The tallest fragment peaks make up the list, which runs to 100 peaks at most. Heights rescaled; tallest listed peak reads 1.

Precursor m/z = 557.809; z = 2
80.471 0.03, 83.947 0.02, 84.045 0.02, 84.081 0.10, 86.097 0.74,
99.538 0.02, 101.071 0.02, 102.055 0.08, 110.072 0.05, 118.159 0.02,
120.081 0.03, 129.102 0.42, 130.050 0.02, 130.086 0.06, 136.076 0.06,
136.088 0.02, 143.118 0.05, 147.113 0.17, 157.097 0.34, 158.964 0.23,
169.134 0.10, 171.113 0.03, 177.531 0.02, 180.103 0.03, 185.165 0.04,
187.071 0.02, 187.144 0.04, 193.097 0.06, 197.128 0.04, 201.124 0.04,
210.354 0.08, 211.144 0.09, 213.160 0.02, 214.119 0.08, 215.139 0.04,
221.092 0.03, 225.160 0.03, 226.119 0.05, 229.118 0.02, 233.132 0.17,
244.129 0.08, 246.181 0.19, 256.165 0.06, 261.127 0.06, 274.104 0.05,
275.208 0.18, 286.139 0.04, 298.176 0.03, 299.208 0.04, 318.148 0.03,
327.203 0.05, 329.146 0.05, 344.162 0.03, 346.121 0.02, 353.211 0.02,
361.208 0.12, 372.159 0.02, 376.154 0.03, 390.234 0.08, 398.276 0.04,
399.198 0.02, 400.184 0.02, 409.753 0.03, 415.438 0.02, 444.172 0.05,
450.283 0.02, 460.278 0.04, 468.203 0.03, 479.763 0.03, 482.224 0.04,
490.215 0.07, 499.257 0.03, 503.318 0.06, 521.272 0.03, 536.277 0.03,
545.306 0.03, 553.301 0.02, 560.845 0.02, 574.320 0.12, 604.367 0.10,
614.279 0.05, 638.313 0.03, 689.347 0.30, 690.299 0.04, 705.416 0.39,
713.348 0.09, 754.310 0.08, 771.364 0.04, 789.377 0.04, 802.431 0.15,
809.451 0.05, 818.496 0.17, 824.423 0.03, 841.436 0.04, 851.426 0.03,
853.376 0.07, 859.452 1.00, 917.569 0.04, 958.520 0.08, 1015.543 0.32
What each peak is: 147.113 is y1, 246.181 is y2, 361.208 is y3, 460.278 is y4, 574.320 is y5, 689.347 is y6, 802.431 is y7, 859.452 is y8, 958.520 is y9, 479.763 is y9++, 1015.543 is y10, 157.097 is b2, 256.165 is b3, 130.086 is y1-NH3, 841.436 is y8-H2O, 638.313 is b7-NH3, 851.426 is b9-H2O, 129.102 is a2, 143.118 is internal-GL-CO, 171.113 is internal-GL, 201.124 is internal-LD-CO, 214.119 is internal-NV, 229.118 is internal-LD, 286.139 is internal-GLD, 327.203 is internal-GVGL, 329.146 is internal-DNV, 400.184 is internal-GLDN, 444.172 is internal-DNVD, 84.081 is imm K-NH3, 86.097 is imm L/I
Sequence: VGVGLDNVDVK (99%)
Formula: C48H83N13O17; Explained intensity: 55%; Bonds covered: 10 of 10; Protein: 2-hydroxyacid dehydrogenase (NVIE_016370, A0A060HH33); Position in protein: 76-86; Organism: Nitrososphaera viennensis; Observed mass: 1113.603 Da

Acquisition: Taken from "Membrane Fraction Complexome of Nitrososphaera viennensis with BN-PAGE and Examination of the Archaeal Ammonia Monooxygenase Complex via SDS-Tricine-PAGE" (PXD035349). The analysed material came from Nitrososphaera viennensis EN76. Enzyme used for proteolysis: trypsin. Spectra were acquired on Q Exactive HF. Note that fragments of known charge are reported as if singly charged.